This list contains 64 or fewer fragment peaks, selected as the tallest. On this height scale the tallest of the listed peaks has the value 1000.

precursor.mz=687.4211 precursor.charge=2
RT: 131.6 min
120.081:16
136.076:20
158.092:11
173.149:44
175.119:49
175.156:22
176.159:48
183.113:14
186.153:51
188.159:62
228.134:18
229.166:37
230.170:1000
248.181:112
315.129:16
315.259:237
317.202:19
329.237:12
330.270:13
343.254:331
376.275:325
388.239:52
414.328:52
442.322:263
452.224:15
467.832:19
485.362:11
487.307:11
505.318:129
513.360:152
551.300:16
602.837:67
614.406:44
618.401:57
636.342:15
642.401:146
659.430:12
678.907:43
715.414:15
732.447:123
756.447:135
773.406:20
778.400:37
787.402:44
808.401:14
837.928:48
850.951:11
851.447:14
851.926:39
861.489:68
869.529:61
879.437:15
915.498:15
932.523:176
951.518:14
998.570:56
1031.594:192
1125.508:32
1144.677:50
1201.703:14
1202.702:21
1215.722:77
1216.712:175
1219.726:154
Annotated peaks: 228.134 int(NL), 230.170 tag ion, 315.129 int(AEN), 315.259 a_1, 343.254 b_1, 376.275 y_1, 414.328 a_2, 442.322 b_2, 485.362 a_3, 487.307 y_2-18, 505.318 y_2, 513.360 b_3, 614.406 a_4, 618.401 y_3, 642.401 b_4, 678.907 p-17^2, 715.414 y_4-17, 732.447 y_4, 756.447 b_5, 861.489 y_5, 869.529 b_6, 915.498 y_6-17, 932.523 y_6, 998.570 b_7, 1031.594 y_7
Candidate peptides:
- (tmt)-IVAENLEK(tmt), 99%
Modifications: a TMT 6/10/11-plex tag on the N-terminus and a TMT 6/10/11-plex tag on K8 | Calculated monoisotopic mass: 1372.8332 Da | Mass error: -4.0 ppm | Matched intensity: 71% | Backbone bonds with an ion: 7 of 7 | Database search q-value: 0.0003 | From protein: Beclin-1 (BECN1, Q14457) | Protein's organism: Homo sapiens | Precursor neutral mass: 1372.828 Da
Further peaks fit a co-eluting peptide: (tmt)-SAYQEAMDISK(tmt)K(tmt) [z=3] - 388.239 b_2, 551.300 b_3, 808.401 b_5, 879.437 b_6, 1125.508 b_8

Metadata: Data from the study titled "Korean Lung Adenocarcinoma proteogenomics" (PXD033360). Sample organism: Homo sapiens. Sample conditions: material: lung tissue; clinical group: never-smoker lung adenocarcinoma without EGFR or ALK alteration; extract: tryptic peptides, high-pH reversed-phase fraction, global proteome; fraction: 19. The sample was digested using trypsin. Peptides were fragmented with HCD and the spectra were recorded on Q Exactive.